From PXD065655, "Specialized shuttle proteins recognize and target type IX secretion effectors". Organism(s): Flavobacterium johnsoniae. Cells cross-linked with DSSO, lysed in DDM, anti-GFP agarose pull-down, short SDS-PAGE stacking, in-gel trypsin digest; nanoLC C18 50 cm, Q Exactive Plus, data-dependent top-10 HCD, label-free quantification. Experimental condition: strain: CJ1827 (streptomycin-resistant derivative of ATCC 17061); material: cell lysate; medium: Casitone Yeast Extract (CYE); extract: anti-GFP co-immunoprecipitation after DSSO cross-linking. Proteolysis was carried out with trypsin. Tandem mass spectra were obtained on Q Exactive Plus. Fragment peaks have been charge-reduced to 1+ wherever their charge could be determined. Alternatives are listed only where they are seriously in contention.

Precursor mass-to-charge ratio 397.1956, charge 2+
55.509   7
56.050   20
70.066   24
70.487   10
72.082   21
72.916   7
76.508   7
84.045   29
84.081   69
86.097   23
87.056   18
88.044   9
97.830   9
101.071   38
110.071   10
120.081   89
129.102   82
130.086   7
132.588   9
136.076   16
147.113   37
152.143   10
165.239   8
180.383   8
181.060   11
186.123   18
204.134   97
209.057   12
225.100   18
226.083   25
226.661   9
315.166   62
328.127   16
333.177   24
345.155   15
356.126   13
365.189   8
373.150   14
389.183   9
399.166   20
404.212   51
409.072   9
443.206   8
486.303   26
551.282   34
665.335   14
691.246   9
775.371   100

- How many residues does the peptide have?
  7 amino acid residues.

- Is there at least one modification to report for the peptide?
  No modifications to list.

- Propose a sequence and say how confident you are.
  QNFAEGK
Confidence: 99%

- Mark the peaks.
  84.045  E-H2O immonium
84.081  K-NH3 immonium
87.056  N immonium
101.071  a1
120.081  F immonium
129.102  y1-H2O
130.086  y1-NH3
147.113  y1
186.123  y2-H2O
204.134  y2
225.100  b2-H2O
226.083  b2-NH3
315.166  y3-H2O
333.177  y3
373.150  b3-NH3
404.212  y4
443.206  b4-H2O
551.282  y5